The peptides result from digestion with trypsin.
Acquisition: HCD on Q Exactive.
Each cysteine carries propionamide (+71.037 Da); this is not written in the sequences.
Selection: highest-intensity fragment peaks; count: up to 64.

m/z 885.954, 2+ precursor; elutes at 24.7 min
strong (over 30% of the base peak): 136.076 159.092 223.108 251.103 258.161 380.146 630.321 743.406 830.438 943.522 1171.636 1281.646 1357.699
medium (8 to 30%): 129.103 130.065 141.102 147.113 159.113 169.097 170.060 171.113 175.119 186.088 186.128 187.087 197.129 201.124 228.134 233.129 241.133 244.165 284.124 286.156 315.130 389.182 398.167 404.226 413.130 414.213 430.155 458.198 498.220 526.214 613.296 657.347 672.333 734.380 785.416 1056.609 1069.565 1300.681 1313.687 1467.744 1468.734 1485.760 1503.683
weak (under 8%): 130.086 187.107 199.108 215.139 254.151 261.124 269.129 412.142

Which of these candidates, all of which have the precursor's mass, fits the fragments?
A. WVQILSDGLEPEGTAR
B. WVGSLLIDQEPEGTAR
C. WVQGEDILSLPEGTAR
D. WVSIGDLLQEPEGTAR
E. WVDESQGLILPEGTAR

Option C.

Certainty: 99%
Assigned peaks:
* 159.092 = imm. W
* 175.119 = y1
* 186.088 = internal QG
* 201.124 = internal LS
* 228.134 = internal VQ
* 258.161 = a2
* 284.124 = internal PEG
* 286.156 = b2
* 315.130 = internal QGE
* 404.226 = y4
* 414.213 = b3
* 430.155 = internal QGED
* 613.296 = y6-NH3
* 630.321 = y6
* 734.380 = y14-H2O(2+)
* 743.406 = y7
* 830.438 = y8
* 943.522 = y9
* 1056.609 = y10
* 1171.636 = y11
* 1300.681 = y12
* 1357.699 = y13
* 1467.744 = y14-H2O
* 1468.734 = y14-NH3
* 1485.760 = y14